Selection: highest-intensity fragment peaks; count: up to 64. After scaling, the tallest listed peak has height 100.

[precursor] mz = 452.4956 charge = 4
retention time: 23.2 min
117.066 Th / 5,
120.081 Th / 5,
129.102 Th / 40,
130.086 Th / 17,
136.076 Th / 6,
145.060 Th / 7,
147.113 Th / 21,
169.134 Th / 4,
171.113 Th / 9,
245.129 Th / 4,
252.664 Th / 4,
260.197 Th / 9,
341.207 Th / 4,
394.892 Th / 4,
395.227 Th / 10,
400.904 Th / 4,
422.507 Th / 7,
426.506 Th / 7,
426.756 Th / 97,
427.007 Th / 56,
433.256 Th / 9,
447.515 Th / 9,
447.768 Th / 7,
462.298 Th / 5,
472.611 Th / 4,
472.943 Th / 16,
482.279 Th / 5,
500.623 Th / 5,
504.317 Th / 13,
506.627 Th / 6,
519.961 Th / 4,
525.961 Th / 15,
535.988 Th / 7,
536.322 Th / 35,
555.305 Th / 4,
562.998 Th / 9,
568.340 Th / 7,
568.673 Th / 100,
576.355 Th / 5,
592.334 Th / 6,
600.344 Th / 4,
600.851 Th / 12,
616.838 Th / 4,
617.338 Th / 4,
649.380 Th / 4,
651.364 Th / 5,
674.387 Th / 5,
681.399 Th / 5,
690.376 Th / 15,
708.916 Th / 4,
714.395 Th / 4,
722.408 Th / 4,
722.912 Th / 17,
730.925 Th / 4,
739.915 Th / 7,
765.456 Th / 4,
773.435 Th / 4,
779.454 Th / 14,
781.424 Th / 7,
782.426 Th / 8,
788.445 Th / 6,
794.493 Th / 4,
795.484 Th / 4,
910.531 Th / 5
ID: SGSPVFDKLRNEAMKK
Match confidence: 90%
Mods: none; Chemical formula: C78H131N23O24S; Matched intensity: 19%; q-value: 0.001; Species: Akkermansia muciniphila
Fragment ions: y1-H2O+ (129.102) | y1+ (147.113) | y1-NH3+ (130.086) | y13+++ (525.961) | y11++ (690.376) | y12++ (739.915) | b2+ (145.060) | y13++ (788.445) | a2+ (117.066) | immonium F (120.081) | y10++ 13C (617.338) | y10++ (616.838)

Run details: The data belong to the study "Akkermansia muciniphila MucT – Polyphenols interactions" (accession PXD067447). The analysed material came from Akkermansia muciniphila ATCC BAA-835. Sample conditions: strain: MucT (ATCC BAA-835); material: cells; medium: basal medium; treatment: vehicle control; time: 21 h. Proteolytic enzyme: trypsin. Acquisition details: instrument Orbitrap Exploris 480, fragmentation HCD.